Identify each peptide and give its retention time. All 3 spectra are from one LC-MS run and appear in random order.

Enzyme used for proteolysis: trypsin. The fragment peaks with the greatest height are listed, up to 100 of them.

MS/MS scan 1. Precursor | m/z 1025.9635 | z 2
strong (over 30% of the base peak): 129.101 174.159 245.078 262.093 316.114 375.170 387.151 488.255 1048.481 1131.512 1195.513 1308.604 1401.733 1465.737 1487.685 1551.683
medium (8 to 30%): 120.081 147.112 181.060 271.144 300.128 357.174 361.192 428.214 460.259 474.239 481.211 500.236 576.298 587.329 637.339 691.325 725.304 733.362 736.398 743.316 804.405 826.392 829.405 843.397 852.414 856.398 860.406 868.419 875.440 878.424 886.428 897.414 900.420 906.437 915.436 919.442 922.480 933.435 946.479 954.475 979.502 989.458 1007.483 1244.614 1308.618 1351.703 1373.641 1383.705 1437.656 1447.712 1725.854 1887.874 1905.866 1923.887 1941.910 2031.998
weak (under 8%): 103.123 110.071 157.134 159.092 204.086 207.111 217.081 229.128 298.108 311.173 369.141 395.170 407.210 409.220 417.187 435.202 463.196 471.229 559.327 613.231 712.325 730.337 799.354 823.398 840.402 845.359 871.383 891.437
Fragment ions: 147.112 [y1], 576.298 [y5], 691.325 [y6], 804.405 [y7], 919.442 [y8], 1048.481 [y9], 1195.513 [y10], 1308.604 [y11], 1437.656 [y12], 1551.683 [y13], 868.419 [y15++], 245.078 [b2], 316.114 [b3], 387.151 [b4], 500.236 [b5], 743.316 [b7], 856.398 [b8], 129.101 [y1-H2O], 1131.512 [y10-CH4SO], 1373.641 [y12-CH4SO], 1487.685 [y13-CH4SO], 298.108 [b3-H2O], 369.141 [b4-H2O], 725.304 [b7-H2O], 217.081 [a2], 357.174 [int. INE], 428.214 [int. AINE]
Match: N[Deamidated]EAAINEIM[Oxidation]EDLDTNVDK (confidence 98%)
Retention time: 52.2 min

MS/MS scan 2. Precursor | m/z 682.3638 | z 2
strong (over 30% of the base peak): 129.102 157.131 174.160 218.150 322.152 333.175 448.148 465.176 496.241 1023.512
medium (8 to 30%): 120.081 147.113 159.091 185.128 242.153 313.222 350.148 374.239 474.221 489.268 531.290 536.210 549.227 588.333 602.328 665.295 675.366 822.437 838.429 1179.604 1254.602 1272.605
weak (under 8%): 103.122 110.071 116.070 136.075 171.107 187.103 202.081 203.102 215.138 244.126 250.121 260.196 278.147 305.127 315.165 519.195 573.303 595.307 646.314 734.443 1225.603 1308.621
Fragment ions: 147.113 [y1], 260.196 [y2], 374.239 [y3], 489.268 [y4], 588.333 [y5], 675.366 [y6], 822.437 [y7], 1023.512 [y9], 1179.604 [y11], 185.128 [b2], 242.153 [b3], 129.102 [y1-H2O], 157.131 [a2], 120.081 [F immonium]
Match: AIGVSNFSVN[Deamidated]NIK (confidence 95%)
Retention time: 37.2 min

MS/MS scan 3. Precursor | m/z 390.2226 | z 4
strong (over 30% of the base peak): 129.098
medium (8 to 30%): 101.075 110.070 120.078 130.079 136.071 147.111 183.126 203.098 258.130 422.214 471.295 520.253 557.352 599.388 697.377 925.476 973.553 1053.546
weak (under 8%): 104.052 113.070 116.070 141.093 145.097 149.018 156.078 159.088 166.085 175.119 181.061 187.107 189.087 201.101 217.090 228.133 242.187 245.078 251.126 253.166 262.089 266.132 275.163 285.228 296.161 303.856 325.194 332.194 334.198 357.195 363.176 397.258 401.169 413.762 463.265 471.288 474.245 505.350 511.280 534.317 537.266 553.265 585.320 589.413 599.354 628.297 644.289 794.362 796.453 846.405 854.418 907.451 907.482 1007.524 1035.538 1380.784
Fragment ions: 147.111 [y1], 471.295 [y4], 599.388 [y5], 413.762 [y7++], 973.553 [y8], 325.194 [y8+++], 242.187 [b2], 585.320 [b5], 846.405 [b7], 1380.784 [y12-CH4SO], 697.377 [b12-H2O++], 104.052 [M immonium]
Match: LKDEVM[Oxidation]NIKPVQK (confidence 99%)
Retention time: 6.3 min